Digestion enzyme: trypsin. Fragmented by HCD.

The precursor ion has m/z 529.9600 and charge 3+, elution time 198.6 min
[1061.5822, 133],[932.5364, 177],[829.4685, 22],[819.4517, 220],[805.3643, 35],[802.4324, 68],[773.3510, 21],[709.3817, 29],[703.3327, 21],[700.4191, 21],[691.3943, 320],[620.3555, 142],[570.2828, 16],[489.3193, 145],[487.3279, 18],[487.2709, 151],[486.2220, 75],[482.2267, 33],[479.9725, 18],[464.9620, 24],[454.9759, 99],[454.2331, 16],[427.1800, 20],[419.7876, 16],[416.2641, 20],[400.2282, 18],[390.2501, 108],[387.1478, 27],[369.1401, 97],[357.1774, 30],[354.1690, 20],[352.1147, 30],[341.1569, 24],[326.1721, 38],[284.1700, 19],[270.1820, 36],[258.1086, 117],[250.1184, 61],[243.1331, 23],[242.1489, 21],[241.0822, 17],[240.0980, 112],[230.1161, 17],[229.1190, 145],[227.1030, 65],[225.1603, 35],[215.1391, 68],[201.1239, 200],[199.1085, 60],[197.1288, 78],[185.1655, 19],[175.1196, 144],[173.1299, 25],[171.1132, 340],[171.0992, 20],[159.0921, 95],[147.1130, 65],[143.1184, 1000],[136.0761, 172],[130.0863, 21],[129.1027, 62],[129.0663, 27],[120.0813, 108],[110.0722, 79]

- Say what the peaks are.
  y1: 175.1196
y3: 390.2501
y4: 489.3193
y5: 620.3555
y6: 691.3943
y7: 819.4517
y8: 932.5364
y9: 1061.5822
y12(2+): 709.3817
b2: 171.1132
b3: 270.1820
y7-NH3: 802.4324
a2: 143.1184
int. VE-CO: 201.1239
int. EI-CO: 215.1391
int. VE: 229.1190
int. EQ-CO: 230.1161
int. EQ-H2O: 240.0980
int. IQ: 242.1489
int. EI: 243.1331
int. EQ: 258.1086
int. VEQ: 357.1774
int. VEQE: 486.2220

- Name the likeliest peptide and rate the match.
  GIVEQEIQAMVSKR
Assignment confidence: high, 90%

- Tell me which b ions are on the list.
  b2 and b3.

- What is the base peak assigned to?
  The signal at m/z 143.1184 is annotated a2: the first 2 residues (GI), charge 1+, minus CO.